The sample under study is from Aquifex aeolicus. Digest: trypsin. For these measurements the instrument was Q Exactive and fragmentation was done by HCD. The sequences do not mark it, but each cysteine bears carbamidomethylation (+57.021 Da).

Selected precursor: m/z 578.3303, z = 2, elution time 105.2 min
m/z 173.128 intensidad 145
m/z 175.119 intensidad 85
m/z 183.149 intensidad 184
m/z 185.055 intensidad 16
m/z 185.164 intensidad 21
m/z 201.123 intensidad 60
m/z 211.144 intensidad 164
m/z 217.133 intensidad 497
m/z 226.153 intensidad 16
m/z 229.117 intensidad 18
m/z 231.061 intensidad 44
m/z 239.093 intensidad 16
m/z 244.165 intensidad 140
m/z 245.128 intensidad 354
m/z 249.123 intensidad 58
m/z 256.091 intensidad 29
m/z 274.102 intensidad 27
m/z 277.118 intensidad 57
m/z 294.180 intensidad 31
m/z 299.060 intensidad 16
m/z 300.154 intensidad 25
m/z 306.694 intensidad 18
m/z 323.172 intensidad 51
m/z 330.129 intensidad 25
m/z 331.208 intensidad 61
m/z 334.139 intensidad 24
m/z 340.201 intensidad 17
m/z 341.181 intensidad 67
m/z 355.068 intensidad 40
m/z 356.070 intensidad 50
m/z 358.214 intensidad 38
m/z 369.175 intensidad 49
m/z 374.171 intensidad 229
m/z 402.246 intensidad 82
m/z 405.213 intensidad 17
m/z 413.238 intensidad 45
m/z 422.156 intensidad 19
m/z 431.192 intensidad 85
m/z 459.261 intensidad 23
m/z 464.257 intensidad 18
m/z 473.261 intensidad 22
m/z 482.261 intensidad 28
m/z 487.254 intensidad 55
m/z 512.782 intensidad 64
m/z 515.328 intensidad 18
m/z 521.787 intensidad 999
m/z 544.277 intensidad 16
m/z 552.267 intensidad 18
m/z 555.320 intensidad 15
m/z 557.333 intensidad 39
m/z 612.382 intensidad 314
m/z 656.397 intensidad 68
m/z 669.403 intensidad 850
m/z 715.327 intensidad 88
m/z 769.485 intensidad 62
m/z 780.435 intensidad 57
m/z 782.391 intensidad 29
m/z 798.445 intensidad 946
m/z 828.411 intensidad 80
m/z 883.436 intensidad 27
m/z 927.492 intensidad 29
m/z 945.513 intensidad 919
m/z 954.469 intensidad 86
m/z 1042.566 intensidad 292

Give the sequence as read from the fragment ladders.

The precursor, m/z 578.3303 with charge state 2+, has neutral mass 1154.646 Da.

y series, C-terminal end first, starting from the mass of water plus a proton (19.018):
y1 175.119: +156.101 = R
y? 331.208: +156.089 = maybe R, or G + V; order not shown
y? 402.246: +71.038 = A
y? 515.328: +113.082 = L/I
y? 612.382: +97.054 = P
y? 669.403: +57.021 = G
y? 798.445: +129.042 = E
y? 945.513: +147.068 = F
y? 1042.566: +97.053 = P
Last y ion to MH+: 113.09 = L/I

b fragments, read from the N-terminus, starting with one proton (1.007):
b2 211.144: +210.137 = maybe L/I + P; order not shown
b3 358.214: +147.070 = F
b4 487.254: +129.040 = E
b5 544.277: +57.023 = G

From these steps alone: LPFEGPLA(156.089 Da)R. Leu and Ile weigh the same, so both are written L.

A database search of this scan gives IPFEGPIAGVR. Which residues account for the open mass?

156.089 Da is GV, whose residues add up to 156.090.
Total: 1154.645 Da calculated, 1154.646 Da from the precursor.

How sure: high
Peak annotations: y10++ = 521.787, y8 = 798.445, y9 = 945.513, y7 = 669.403, int. PF-CO = 217.133, int. PF = 245.128, y6 = 612.382, y10 = 1042.566, int. PFE = 374.171, a2 = 183.149, b2 = 211.144, int. PFEG = 431.192, y1 = 175.119, y4 = 402.246, y10-H2O++ = 512.782, y3 = 331.208, int. FE-CO = 249.123, int. FE = 277.118, y8-H2O = 780.435, b4 = 487.254, b3 = 358.214, int. FEG = 334.139, a4 = 459.261, y9++ = 473.261, y5 = 515.328, y9-H2O++ = 464.257, y6++ = 306.694, b3-H2O = 340.201, b5 = 544.277